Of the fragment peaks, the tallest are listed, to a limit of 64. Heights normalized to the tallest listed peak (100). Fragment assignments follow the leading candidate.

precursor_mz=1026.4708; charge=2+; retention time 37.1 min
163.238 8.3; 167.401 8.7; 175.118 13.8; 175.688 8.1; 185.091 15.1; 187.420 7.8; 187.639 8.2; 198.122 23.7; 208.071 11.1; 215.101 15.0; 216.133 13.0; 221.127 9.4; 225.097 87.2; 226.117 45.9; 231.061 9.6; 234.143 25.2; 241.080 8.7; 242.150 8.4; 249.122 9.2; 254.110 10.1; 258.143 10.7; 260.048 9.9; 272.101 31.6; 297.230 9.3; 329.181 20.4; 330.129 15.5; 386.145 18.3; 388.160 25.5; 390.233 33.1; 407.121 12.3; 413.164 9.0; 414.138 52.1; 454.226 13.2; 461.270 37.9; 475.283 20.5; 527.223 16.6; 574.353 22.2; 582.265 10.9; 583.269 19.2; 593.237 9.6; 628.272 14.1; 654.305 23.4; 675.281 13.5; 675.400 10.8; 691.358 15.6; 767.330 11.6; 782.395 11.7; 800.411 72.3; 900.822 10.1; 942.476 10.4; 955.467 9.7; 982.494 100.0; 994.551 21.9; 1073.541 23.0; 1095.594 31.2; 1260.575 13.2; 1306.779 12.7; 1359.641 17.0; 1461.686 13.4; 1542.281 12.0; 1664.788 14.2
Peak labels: 175.118 is y1 +R | 982.494 is y8 | 1260.575 is y10 +YD | 1359.641 is y11 +V | 1664.788 is y14 +GFT | 225.097 is b2 +SH | 388.160 is b3 +Y | 675.281 is b6-H2O
Proposed peptide: SHYGFTVYDGPFLYTER (90%)
PTMs: none
Calculated mass: 2050.9425 Da
Bond coverage: 6 of 16
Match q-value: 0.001
Precursor neutral mass: 2050.927 Da
Order not fixed by the main ion series: S1-H2, G4-T6, Y8-D9, G10-E16

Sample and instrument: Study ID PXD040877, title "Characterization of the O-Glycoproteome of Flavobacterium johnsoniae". Taxon: Flavobacterium johnsoniae UW101. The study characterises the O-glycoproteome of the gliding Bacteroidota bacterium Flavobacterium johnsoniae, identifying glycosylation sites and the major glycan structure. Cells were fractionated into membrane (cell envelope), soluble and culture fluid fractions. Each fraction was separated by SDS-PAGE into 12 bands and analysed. Recorded for this sample: strain: UW101; material: soluble fraction; extract: SDS-PAGE gel bands, trypsin digest. The sample was digested using trypsin. Acquired on Orbitrap Fusion Lumos.